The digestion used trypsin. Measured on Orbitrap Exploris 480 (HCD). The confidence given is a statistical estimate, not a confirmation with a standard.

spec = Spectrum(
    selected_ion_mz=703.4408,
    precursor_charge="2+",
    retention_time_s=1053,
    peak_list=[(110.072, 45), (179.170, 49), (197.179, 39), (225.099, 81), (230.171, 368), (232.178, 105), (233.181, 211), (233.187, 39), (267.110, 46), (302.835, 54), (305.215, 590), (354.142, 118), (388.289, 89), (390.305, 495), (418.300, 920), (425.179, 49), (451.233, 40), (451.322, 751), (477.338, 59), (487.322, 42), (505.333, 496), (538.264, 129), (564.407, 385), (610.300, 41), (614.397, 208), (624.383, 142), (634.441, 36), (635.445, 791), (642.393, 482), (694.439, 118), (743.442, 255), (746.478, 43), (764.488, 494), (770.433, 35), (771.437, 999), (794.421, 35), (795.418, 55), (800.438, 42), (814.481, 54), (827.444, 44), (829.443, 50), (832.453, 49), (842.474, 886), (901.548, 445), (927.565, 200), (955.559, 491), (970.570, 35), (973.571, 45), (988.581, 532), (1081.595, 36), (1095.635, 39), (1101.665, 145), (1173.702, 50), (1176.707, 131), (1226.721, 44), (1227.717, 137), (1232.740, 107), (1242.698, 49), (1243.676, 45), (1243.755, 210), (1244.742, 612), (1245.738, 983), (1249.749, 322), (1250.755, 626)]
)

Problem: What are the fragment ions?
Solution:
- imm. H, 110.072
- int. SH, 225.099
- int. HE, 267.110
- tag ion, 305.215
- int. SHE, 354.142
- a(1), 390.305
- b(1), 418.300
- int. SHEA, 425.179
- int. HEAL, 451.233
- y(1), 451.322
- a(2), 477.338
- b(2)-H2O, 487.322
- b(2), 505.333
- y(2), 564.407
- a(3), 614.397
- b(3)-H2O, 624.383
- y(3), 635.445
- b(3), 642.393
- prec-H2O++, 694.439
- a(4), 743.442
- y(4)-H2O, 746.478
- y(4), 764.488
- b(4), 771.437
- a(5), 814.481
- b(5), 842.474
- y(5), 901.548
- a(6), 927.565
- b(6), 955.559
- y(6)-H2O, 970.570
- y(6), 988.581

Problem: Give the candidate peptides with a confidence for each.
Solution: {"(tmtpro)-LSHEALK(tmtpro)": "99%"}

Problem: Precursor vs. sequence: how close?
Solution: The theoretical value, m/z 703.4366, yields a relative error of +6.0 ppm.

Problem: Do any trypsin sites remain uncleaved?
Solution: Missed cleavages: none.

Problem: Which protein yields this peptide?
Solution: Carnitine O-palmitoyltransferase 1, liver isoform (Cpt1a, P97742), residues 23 to 29.